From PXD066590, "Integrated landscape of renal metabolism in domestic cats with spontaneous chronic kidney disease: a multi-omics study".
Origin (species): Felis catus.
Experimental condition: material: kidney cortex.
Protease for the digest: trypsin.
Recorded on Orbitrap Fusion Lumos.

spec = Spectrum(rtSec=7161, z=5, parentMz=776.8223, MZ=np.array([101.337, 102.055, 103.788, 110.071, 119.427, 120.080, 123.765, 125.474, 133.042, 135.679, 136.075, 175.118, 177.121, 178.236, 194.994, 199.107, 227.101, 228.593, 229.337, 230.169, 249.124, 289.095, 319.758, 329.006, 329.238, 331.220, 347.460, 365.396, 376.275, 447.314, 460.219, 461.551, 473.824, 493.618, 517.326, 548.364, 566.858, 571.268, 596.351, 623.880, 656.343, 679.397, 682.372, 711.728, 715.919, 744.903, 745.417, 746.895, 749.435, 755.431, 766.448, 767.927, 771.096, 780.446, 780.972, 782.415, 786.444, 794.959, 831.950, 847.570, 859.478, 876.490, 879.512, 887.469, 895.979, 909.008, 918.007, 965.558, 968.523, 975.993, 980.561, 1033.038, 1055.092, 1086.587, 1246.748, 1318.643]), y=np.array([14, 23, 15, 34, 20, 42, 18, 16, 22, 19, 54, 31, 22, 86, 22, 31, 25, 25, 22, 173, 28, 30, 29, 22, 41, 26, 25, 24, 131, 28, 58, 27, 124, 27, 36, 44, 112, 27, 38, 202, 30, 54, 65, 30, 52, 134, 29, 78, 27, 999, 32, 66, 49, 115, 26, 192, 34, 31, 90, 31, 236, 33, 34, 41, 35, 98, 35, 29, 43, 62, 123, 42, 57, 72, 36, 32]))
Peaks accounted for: 102.06 -> E immonium; 120.08 -> F immonium; 133.04 -> C(cam) immonium; 230.17 -> whole tag; 376.28 -> y_1; 517.33 -> b_5^2; 566.86 -> b_6^2; 571.27 -> int. PSTGEV; 596.35 -> y_6^2; 623.88 -> b_7^2; 682.37 -> y_8^2; 715.92 -> b_9^2; 746.90 -> y_9^2; 766.45 -> b_10^2; 782.42 -> y_10^2; 786.44 -> b_11-NH3^2; 794.96 -> b_11^2; 831.95 -> y_11^2; 859.48 -> b_12^2; 887.47 -> y_12-NH3^2; 895.98 -> y_12^2; 909.01 -> b_13^2; 965.56 -> b_14^2; 975.99 -> y_13^2; 1246.75 -> b_7
Leading candidate: [TMT6plex]-K[TMT6plex]TFPTVNPSTGEVIC[Carbamidomethyl]QVAEGDK[TMT6plex]EDVDK[TMT6plex]
Chance of being right: 98%
Modifications: a TMT 6/10/11-plex tag on the N-terminus, a TMT 6/10/11-plex tag on K1, carbamidomethylation on C15, a TMT 6/10/11-plex tag on K22 and a TMT 6/10/11-plex tag on K27
Formula: C158[13C]16H283N37[15N]4O55S
Share of listed intensity explained: 39%
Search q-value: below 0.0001
Species: Felis catus
Neutral mass: 3879.075 Da
Order not fixed by the main ion series: K1-T5, P8-S9, G20-D21, K22-D26